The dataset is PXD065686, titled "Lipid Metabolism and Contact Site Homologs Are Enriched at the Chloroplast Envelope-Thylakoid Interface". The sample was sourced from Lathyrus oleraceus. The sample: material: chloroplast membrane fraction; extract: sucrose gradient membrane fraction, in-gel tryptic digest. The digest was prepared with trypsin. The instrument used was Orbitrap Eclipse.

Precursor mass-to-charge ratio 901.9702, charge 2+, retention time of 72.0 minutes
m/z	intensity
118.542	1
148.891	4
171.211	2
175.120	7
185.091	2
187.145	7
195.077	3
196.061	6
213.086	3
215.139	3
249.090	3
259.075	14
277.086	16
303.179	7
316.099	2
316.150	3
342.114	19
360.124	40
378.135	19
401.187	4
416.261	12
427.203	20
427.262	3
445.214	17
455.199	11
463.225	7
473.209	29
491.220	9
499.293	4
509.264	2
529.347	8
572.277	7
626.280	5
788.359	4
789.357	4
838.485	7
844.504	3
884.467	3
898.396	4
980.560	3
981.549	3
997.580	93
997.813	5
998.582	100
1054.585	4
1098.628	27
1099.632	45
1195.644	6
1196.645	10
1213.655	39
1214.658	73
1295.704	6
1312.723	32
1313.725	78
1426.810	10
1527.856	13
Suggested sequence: EM[+15.9949]TIVDTPGTNVILQR (prob. 99%)
Molecular formula: C76H131N21O27S; Theoretical neutral mass: 1801.9244 Da; Mass error: +0.8 ppm; Intensity explained: 58%; Bond coverage: 10 of 15; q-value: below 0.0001; Source protein: G domain-containing protein (KIW84_061688, A0A9D5A791); Protein positions: 456-471; Observed mass: 1801.926 Da
Ion assignments: y1 at 175.120, int TI-CO at 187.145, b2-CH4SO at 213.086, int TI at 215.139, a2 at 249.090, b2-H2O at 259.075, b2 at 277.086, y2 at 303.179, int VDT at 316.150, b3-H2O at 360.124, b3 at 378.135, y3 at 416.261, a4 at 463.225, b4-H2O at 473.209, b4 at 491.220, y9++ at 499.293, y4 at 529.347, b5-H2O at 572.277, y9-NH3 at 980.560, y9 at 997.580, y9 isotope at 998.582, y10 at 1098.628, y11-H2O at 1195.644, y11 at 1213.655, y12-NH3 at 1295.704, y12 at 1312.723